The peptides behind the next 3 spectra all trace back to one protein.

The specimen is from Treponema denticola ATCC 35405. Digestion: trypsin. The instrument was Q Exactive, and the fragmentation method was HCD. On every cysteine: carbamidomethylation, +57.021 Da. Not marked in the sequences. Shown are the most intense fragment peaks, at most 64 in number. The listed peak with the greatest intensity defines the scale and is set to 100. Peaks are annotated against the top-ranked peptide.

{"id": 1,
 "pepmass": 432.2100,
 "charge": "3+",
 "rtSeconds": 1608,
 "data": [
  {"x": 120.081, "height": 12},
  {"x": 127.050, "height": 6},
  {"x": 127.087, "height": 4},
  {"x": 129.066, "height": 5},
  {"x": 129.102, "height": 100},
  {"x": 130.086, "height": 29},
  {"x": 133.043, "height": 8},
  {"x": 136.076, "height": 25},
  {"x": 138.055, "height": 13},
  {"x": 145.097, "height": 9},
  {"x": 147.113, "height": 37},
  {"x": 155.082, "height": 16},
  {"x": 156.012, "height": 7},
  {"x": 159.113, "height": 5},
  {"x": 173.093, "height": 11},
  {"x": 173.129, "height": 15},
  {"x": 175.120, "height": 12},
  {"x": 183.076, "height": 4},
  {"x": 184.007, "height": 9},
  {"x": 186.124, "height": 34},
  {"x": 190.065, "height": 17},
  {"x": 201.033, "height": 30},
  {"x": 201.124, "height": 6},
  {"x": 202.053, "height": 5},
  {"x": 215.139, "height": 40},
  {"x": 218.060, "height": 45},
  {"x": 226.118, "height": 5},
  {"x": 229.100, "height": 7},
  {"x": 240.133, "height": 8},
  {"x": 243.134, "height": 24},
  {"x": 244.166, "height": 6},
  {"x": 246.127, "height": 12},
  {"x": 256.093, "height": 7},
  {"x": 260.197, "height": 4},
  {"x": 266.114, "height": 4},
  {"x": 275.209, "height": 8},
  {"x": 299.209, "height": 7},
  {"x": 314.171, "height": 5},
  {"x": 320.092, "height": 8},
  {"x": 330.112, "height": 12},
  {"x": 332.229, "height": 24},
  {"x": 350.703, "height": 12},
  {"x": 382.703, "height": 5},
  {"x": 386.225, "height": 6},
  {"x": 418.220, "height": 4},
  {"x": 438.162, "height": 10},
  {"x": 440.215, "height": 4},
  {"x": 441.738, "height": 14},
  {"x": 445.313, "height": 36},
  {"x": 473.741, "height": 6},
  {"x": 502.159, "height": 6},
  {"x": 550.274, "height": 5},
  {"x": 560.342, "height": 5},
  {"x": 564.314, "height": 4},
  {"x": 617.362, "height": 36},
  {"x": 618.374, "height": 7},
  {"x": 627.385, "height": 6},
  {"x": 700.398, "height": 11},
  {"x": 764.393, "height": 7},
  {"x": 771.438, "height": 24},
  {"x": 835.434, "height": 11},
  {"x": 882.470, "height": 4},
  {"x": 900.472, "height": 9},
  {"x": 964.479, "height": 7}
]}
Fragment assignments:
y1 147.113
y2 275.209
y3 332.229
y4 445.313
y5 560.342
y6 617.362
y7 764.393
y7++ 382.703
y8 835.434
y8++ 418.220
y9 964.479
b2 218.060
y1-H2O 129.102
y1-NH3 130.086
y7-CH4SO 700.398
y7-CH4SO++ 350.703
y8-CH4SO 771.438
y9-H2O++ 473.741
a2 190.065
internal-LGK 299.209
internal-IEA 314.171
internal-M[+15.9949]GD 320.092
Imm-C(cam) 133.043
Suggested sequence: GCIEAM[+15.9949]GDLGKK
Confidence: 99%

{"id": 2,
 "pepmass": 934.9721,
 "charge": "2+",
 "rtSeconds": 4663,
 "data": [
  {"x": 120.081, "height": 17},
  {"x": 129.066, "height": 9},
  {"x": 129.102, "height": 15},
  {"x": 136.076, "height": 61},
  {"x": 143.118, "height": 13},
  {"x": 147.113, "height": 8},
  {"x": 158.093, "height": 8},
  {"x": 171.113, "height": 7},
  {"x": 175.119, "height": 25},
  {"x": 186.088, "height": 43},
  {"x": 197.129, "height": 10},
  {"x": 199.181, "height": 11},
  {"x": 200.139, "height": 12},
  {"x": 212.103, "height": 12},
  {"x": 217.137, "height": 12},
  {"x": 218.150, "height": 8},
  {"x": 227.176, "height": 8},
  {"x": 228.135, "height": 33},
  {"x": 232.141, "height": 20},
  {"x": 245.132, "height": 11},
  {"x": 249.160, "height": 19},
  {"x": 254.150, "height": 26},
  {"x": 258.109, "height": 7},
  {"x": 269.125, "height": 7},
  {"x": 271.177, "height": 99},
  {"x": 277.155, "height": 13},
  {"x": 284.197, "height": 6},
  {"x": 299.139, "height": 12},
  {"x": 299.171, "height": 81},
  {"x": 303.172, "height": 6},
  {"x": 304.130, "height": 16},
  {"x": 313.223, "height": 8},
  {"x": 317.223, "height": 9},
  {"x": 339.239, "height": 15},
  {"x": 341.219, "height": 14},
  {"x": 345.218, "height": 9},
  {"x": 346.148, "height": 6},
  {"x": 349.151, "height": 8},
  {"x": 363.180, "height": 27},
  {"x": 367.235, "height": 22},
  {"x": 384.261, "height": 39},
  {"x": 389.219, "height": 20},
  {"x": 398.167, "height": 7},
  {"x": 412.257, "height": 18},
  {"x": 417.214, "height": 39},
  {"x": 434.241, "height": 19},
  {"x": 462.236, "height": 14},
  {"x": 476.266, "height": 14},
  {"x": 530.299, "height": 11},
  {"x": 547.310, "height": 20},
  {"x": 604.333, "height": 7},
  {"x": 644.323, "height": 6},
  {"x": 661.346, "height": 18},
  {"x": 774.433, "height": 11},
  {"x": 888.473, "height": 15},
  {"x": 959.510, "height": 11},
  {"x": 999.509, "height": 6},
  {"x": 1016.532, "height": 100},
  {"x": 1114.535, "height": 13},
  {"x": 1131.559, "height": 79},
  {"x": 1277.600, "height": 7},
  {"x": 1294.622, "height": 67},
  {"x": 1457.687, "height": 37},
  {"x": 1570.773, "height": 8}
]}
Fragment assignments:
y1 175.119
y2 232.141
y3 363.180
y4 476.266
y6 661.346
y7 774.433
y8 888.473
y9 959.510
y10 1016.532
y11 1131.559
y12 1294.622
y13 1457.687
y14 1570.773
b2 129.066
b3 186.088
b4 299.171
b5 412.257
y6-NH3 644.323
y10-NH3 999.509
y11-NH3 1114.535
y12-NH3 1277.600
a3 158.093
a4 271.177
a5 384.261
internal-GL-CO 143.118
internal-GL 171.113
internal-LL-CO 199.181
internal-NL-CO 200.139
internal-IM-CO 217.137
internal-LL 227.176
internal-NL 228.135
internal-IM 245.132
internal-LY-CO 249.160
internal-LY 277.155
internal-GLL 284.197
internal-GGLL 341.219
Imm-Y 136.076
Suggested sequence: AGGLLYYDGANLNAIMGR
Confidence: 99%

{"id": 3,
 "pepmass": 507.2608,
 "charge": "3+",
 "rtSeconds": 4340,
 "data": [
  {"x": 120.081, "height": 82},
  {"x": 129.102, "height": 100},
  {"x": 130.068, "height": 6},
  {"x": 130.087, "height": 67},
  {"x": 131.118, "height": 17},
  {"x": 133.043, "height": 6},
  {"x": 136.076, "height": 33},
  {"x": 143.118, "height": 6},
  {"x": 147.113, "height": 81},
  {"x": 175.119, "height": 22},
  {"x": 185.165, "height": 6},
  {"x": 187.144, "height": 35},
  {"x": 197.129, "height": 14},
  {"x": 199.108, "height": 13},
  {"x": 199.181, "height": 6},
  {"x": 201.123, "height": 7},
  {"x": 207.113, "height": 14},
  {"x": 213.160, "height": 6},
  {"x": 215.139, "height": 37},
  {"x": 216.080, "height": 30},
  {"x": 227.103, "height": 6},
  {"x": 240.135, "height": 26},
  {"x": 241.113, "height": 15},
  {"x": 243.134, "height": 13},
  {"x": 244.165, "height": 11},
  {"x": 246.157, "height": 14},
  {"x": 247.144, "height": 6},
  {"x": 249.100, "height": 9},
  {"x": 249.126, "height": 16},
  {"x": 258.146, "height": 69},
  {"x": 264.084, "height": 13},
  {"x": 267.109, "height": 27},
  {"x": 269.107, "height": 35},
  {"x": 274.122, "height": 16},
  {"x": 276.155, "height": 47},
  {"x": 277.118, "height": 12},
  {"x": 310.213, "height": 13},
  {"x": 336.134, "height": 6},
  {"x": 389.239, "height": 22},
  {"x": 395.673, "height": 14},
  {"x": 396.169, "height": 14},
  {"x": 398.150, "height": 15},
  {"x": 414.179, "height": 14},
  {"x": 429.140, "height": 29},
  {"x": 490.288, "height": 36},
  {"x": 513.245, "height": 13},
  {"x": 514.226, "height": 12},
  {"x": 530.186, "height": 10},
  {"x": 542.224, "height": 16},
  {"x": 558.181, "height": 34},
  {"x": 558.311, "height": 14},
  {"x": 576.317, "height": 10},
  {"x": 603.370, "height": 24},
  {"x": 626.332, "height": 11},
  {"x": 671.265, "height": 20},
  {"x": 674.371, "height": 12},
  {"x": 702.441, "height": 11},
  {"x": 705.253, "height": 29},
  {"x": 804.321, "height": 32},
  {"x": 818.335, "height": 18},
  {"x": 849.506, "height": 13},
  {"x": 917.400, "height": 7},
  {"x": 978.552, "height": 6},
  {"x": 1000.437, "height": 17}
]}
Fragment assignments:
y1 147.113
y2 276.155
y3 389.239
y4 490.288
y5 603.370
y6 702.441
y7 849.506
y8 978.552
y9++ 558.311
b2 274.122
b4 542.224
b5 671.265
b5++ 336.134
b6 818.335
b7 917.400
y1-H2O 129.102
y1-NH3 130.087
y2-H2O 258.146
y2-NH3++ 130.068
a4 514.226
internal-VL-CO 185.165
internal-LT-CO 187.144
internal-LT-H2O 197.129
internal-VL 213.160
internal-LT 215.139
internal-MH-CO 241.113
internal-LE 243.134
internal-FV 247.144
internal-HE-H2O 249.100
internal-HE 267.109
internal-MH 269.107
internal-EF 277.118
internal-HEF-H2O 396.169
internal-MHE 398.150
internal-HEF 414.179
internal-CMH 429.140
internal-HEFV 513.245
internal-CMHE 558.181
Imm-F 120.081
Imm-C(cam) 133.043
Suggested sequence: ICMHEFVLTLEK
Confidence: 99%

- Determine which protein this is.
  Probable glycine dehydrogenase (decarboxylating) subunit 2 (gcvPB, P62031).

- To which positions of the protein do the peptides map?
  GCIEAMGDLGKK (103-114), AGGLLYYDGANLNAIMGR (230-247), ICMHEFVLTLEK (369-380).

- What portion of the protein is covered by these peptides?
  42 of 482 amino acid residues (9%).